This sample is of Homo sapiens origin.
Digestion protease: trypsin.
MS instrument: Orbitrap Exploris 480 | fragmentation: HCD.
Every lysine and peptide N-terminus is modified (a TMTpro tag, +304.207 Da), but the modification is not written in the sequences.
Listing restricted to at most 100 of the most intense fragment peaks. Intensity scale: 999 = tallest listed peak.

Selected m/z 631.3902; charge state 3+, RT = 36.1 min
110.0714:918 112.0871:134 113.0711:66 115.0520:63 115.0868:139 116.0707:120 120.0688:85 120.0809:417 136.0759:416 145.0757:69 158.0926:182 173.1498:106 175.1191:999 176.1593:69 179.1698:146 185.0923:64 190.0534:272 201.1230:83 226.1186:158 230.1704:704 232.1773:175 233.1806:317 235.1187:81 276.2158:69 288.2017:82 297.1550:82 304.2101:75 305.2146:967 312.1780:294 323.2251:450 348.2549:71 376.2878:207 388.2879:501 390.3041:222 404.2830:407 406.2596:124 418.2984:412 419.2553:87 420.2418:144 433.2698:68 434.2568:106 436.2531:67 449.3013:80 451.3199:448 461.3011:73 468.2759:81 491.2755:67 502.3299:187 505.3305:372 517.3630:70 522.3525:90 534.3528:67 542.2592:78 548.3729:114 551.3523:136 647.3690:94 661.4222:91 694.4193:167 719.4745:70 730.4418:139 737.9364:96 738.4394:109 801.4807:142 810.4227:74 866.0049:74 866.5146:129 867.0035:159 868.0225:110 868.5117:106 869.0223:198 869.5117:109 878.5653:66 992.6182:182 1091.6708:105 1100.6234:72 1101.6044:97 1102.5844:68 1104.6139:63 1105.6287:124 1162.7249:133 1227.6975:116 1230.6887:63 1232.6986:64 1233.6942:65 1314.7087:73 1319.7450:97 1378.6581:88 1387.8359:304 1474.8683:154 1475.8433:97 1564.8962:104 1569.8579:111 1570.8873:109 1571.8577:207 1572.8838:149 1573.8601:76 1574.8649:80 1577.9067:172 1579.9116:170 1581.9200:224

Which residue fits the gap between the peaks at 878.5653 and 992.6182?
Observed difference: 114.0529. Matching residue: asparagine (N). Residue mass: 114.0429.

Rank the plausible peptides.
LSPQAVNSIAKR
Confidence in the match: confident

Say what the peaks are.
[(112.0871, "Imm-R-NH3"), (158.0926, "y1-NH3"), (175.1191, "y1"), (297.1550, "internal PQA"), (304.2101, "y2(2+)"), (305.2146, "tag ion"), (390.3041, "a1"), (418.2984, "b1"), (505.3305, "b2"), (694.4193, "y10(2+)"), (730.4418, "b4"), (737.9364, "y11(2+)"), (738.4394, "y11(2+) iso1"), (801.4807, "b5"), (878.5653, "y5"), (992.6182, "y6"), (1162.7249, "y8"), (1387.8359, "y10"), (1474.8683, "y11")]

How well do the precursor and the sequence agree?
By calculation the m/z is 631.3906, which means an error of -0.7 ppm.

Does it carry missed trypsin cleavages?
Cleavage was missed after K11, for a total of 1.